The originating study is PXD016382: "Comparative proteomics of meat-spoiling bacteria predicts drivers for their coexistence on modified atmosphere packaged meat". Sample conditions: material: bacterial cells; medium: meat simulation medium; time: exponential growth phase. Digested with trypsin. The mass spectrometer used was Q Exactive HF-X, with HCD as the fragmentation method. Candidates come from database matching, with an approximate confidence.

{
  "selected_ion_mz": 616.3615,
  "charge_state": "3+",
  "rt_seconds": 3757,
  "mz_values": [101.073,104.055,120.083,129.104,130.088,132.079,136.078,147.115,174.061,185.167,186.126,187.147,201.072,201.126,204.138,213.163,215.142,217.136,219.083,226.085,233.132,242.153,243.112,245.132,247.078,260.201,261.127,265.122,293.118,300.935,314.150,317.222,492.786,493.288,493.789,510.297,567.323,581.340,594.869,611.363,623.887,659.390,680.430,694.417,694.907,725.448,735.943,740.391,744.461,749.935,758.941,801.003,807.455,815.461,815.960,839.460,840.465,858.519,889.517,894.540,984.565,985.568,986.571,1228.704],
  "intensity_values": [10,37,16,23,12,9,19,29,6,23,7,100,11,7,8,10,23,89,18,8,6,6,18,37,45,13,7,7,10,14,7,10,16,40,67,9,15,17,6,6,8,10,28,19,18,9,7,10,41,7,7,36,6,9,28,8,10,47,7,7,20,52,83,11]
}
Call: MDIQLRPVSLLASYLK
Conf.: firm
Alternative assignments: none
PTMs: none
Monoisotopic mass: 1846.0386 Da
Precursor mass error: +13.0 ppm
Bond coverage: 11 of 15
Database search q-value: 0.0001
Protein: Aminoglycoside 6-adenylyltransferase (MX635_00495, A0AAW8R978)
Explained peaks: [(101.073, "immonium Q"), (104.055, "immonium M"), (129.104, "y1-H2O+"), (130.088, "y1-NH3+"), (136.078, "immonium Y"), (147.115, "y1+"), (219.083, "a2+"), (247.078, "b2+"), (260.201, "y2+"), (510.297, "y4+"), (581.340, "y5+"), (623.887, "y11++"), (680.430, "y12++"), (694.417, "y6+"), (735.943, "y13-NH3++"), (740.391, "b6-NH3+"), (744.461, "y13++"), (801.003, "y14++"), (858.519, "y15++"), (894.540, "y8+")]